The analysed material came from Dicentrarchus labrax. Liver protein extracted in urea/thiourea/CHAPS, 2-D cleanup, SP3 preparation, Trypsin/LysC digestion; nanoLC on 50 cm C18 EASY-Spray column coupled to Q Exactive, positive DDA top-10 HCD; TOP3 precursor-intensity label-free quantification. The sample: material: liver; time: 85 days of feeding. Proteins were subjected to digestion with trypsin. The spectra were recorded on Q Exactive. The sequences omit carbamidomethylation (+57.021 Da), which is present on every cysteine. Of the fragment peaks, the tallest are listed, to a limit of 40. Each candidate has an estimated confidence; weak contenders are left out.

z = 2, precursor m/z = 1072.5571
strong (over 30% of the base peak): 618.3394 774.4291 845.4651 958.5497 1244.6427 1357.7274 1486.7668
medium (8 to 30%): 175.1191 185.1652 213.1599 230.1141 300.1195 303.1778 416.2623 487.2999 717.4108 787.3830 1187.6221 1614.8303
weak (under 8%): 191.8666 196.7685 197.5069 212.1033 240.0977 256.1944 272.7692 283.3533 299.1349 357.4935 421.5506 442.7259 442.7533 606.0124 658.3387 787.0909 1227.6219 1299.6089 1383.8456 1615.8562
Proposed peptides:
#1 VIESTQELGNDLAGVMALQR - high, 99%
Chemical formula: C90H154N26O32S
Monoisotopic mass: 2143.0943 Da
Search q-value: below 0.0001
Protein match: Spectrin beta chain (LOC127373463, A0A8C4HQD9)
Measured neutral mass: 2143.100 Da
Residues whose order the peaks leave open: V1-I2, E3-T5, N10-D11
Fragment ions: 1244.6427 (y12), 1357.7274 (y13), 774.4291 (y7), 618.3394 (y5), 1486.7668 (y14), 845.4651 (y8), 958.5497 (y9), 213.1599 (b2), 185.1652 (a2), 1187.6221 (y11), 487.2999 (y4), 787.3830 (b7), 303.1778 (y2), 416.2623 (y3), 175.1191 (y1), 1614.8303 (y15), 717.4108 (y6), 230.1141 (int. TQ), 1227.6219 (y12-NH3), 658.3387 (b6), 212.1033 (int. TQ-H2O)